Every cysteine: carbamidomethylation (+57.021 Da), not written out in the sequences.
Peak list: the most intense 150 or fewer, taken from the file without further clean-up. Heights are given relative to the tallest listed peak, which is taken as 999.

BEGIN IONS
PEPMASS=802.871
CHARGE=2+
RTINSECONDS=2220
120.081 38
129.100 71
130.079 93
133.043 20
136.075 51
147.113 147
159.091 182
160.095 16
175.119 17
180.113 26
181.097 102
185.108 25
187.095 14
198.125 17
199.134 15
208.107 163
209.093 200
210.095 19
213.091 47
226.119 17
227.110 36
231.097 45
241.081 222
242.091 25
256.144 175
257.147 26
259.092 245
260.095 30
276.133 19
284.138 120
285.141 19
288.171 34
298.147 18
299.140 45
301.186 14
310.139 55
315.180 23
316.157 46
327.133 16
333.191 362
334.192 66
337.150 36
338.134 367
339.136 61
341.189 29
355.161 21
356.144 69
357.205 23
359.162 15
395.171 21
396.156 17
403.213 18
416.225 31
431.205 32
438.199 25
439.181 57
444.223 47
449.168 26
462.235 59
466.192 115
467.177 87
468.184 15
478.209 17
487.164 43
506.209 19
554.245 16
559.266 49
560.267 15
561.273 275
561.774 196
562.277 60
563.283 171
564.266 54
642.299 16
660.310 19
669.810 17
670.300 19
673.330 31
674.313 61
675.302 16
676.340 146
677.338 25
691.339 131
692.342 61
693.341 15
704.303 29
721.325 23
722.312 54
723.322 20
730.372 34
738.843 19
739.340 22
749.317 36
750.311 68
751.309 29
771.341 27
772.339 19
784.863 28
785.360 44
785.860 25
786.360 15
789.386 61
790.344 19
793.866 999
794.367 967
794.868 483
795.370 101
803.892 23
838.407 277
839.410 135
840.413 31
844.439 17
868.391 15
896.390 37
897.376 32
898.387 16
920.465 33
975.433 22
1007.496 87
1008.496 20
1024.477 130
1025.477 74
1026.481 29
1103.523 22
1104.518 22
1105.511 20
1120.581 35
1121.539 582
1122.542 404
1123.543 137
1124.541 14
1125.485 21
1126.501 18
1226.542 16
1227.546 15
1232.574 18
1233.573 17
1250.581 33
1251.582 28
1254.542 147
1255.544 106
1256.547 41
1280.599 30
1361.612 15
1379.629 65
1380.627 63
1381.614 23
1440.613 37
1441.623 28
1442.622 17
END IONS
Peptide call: QPEEPWFQTEWK
Probability: 99%
Modifications: none
Theoretical neutral mass: 1603.7307 Da
Intensity explained: 80%
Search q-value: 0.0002
Protein: L-arabinose-binding periplasmic protein (araF, P02924)
Protein's organism: Escherichia coli
Measured neutral mass: 1603.727 Da
Residues the ladder does not order: P5-W6
Matched peaks: 147.11 y1 +K, 333.19 y2 +W, 462.24 y3 +E, 563.28 y4 +T, 691.34 y5 +Q, 838.41 y6 +F, 1121.54 y8 +PW, 561.27 y8^2+, 1250.58 y9 +E, 1379.63 y10 +E, 738.84 y11^2+ +P, 226.12 b2 +QP, 355.16 b3 +E, 129.10 y1-H2O, 315.18 y2-H2O, 444.22 y3-H2O, 673.33 y5-H2O, 674.31 y5-NH3, 1103.52 y8-H2O, 1104.52 y8-NH3, 1232.57 y9-H2O, 1361.61 y10-H2O, 208.11 b2-H2O, 209.09 b2-NH3, 337.15 b3-H2O, 338.13 b3-NH3, 466.19 b4-H2O, 467.18 b4-NH3, 749.32 b6-H2O, 750.31 b6-NH3, 896.39 b7-H2O, 897.38 b7-NH3, 1254.54 b10-H2O, 1440.61 b11-H2O, 198.13 a2, 793.87 p-H2O^2+, 231.10 internal TE, 241.08 internal EE-H2O, 256.14 internal PW-CO, 259.09 internal EE, 276.13 internal FQ, 284.14 internal PW, 356.14 internal PEE, 431.21 internal PWF, 559.27 internal PWFQ, 660.31 internal PWFQT, 120.08 F immonium, 159.09 W immonium, 160.10 W immonium isotope, 210.10 b2-NH3 isotope, 257.15 internal PW-CO isotope, 260.10 internal EE isotope, 285.14 internal PW isotope, 334.19 y2 isotope, 339.14 b3-NH3 isotope, 468.18 b4-NH3 isotope, 560.27 internal PWFQ isotope, 561.77 y8^2+ isotope, 562.28 y8^2+ 2nd isotope, 692.34 y5 isotope, 693.34 y5 2nd isotope, 739.34 y11^2+ isotope, 751.31 b6-NH3 isotope, 794.37 p-H2O^2+ isotope, 794.87 p-H2O^2+ 2nd isotope, 795.37 p-H2O^2+ 3rd isotope, 839.41 y6 isotope, 840.41 y6 2nd isotope, 898.39 b7-NH3 isotope, 1122.54 y8 isotope, 1123.54 y8 2nd isotope, 1124.54 y8 3rd isotope, 1233.57 y9-H2O isotope, 1251.58 y9 isotope, 1255.54 b10-H2O isotope, 1256.55 b10-H2O 2nd isotope, 1380.63 y10 isotope, 1441.62 b11-H2O isotope, 1442.62 b11-H2O 2nd isotope

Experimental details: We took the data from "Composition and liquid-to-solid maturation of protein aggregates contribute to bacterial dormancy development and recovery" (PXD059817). Organism: Escherichia coli. The sample: material: cells; extract: insoluble protein aggregates (detergent-washed pellet). Enzyme: trypsin. Acquisition instrument: Q Exactive HF.